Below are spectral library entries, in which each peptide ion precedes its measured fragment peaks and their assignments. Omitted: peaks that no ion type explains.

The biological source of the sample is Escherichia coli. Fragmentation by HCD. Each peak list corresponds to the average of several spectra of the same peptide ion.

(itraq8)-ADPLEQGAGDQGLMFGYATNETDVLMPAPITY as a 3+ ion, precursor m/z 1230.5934
104.053=0.09 [imm. M]
136.076=0.14 [imm. Y]
141.103=0.12 [int PA-28]
169.098=0.36 [int PA]
182.082=0.13 [y1]
183.150=0.91 [int PL-28]
211.145=0.70 [int PL]
215.140=0.12 [int IT]
216.099=0.05 [int TN]
244.094=0.10 [int DQ]
266.151=0.22 [int PAP]
283.130=0.67 [y2]
294.183=0.15 [int PIT-18]
300.138=0.07 [int MPA]
301.116=0.06 [int GDQ]
312.193=0.49 [int PIT]
336.138=0.06 [int MFG]
345.143=0.07 [int TNE]
368.160=0.06 [int FGY]
376.249=0.32 [b1]
378.203=0.05 [y3-18]
379.236=0.21 [int PAPI]
460.170=0.06 [int NETD]
475.257=0.14 [y4-18]
480.285=0.11 [int PAPIT]
491.276=1.00 [b2]
493.268=0.84 [y4]
564.306=0.06 [y5]
661.359=0.45 [y6]
701.412=0.17 [b4]
792.401=0.15 [y7]
830.458=0.29 [b5]
958.517=0.25 [b6]
959.506=0.08 [b6+i]
1015.537=0.12 [b7]
1086.580=0.22 [b8]
1143.585=0.07 [b9]
1258.625=0.19 [b10]
1386.660=0.08 [b11]
1443.708=0.11 [b12]
1444.722=0.12 [b12+i]
1556.788=0.21 [b13]
1834.893=0.09 [b15]
Estimated confidence: 0.99

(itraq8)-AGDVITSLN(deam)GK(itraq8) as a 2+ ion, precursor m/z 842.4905
305.212=0.45 [tag ion]
348.253=0.06 [a1]
376.250=0.58 [b1]
433.272=0.08 [b2]
451.320=0.36 [y1]
508.341=1.00 [y2]
548.299=0.75 [b3]
623.367=0.40 [y3]
647.370=0.48 [b4]
760.453=0.29 [b5]
823.474=0.06 [y5]
861.499=0.07 [b6]
930.515=0.07 [b7-18]
948.534=0.07 [b7]
1037.618=0.06 [y7]
1043.599=0.08 [b8-18]
1176.634=0.18 [b9]
Estimated confidence: 0.99

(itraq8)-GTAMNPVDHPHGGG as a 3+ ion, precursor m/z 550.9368
104.054=0.32 [imm. M]
110.072=1.00 [imm. H]
305.211=0.21 [tag ion]
327.143=0.11 [y4]
362.233=0.14 [b1]
424.197=0.18 [y5]
445.272=0.16 [b2-18]
463.282=0.18 [b2]
506.328=0.09 [a3]
516.309=0.07 [b3-18]
534.321=0.34 [b3]
665.360=0.12 [b4]
779.406=0.12 [b5]
872.406=0.08 [y9]
Estimated confidence: 0.99

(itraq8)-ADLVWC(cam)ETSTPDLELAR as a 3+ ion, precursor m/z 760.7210
102.056=0.24 [imm. E]
133.044=0.27 [imm. C(cam)]
159.092=1.00 [imm. W]
175.120=0.34 [y1]
199.108=0.17 [int TP]
213.087=0.21 [int PD]
290.081=0.16 [int C(cam)E]
305.209=0.15 [tag ion]
359.241=0.11 [y3]
376.247=0.33 [b1]
407.228=0.10 [y7^2]
455.212=0.09 [int PDLE]
491.275=0.77 [b2]
576.368=0.13 [a3]
601.371=0.37 [y5]
604.360=0.69 [b3]
675.432=0.12 [a4]
703.429=0.96 [b4]
813.448=0.65 [y7]
889.509=0.19 [b5]
914.499=0.14 [y8]
1001.528=0.22 [y9]
1102.584=0.17 [y10]
1231.617=0.11 [y11]
Estimated confidence: 0.99